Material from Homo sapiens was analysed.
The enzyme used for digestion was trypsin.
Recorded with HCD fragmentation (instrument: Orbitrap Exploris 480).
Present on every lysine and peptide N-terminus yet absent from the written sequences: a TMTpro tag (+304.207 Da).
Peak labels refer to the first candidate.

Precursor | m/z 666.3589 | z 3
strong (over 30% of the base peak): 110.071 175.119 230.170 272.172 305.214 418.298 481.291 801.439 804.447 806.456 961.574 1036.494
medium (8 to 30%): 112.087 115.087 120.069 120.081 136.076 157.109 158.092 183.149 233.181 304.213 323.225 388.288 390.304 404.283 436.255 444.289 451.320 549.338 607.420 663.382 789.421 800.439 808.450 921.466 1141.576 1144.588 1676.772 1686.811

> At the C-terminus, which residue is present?
Arginine, symbol R.

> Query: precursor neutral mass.
Taking the proton mass 1.00728 off the m/z and then multiplying by 3 gives 1996.055 Da.

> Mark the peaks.
y1 175.119, y5 961.574, y5++ 481.291, b1 418.298, b2 549.338, b3 663.382, b5 921.466, b6 1036.494, y1-H2O 157.109, y1-NH3 158.092, a1 390.304, imm(R-NH3) 112.087, tag ion 305.214

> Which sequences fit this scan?
IMNEEDPEKQR
Chance of being right: 99%
Lower-ranked matches: -

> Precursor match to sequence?
That is an error of +0.2 ppm, since the calculated m/z is 666.3588.

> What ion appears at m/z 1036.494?
Peak m/z 1036.494 -> b6: the first 6 residues (IMNEED), charge 1+.

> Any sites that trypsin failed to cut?
1 altogether: after K9.

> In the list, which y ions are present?
y1 and y5.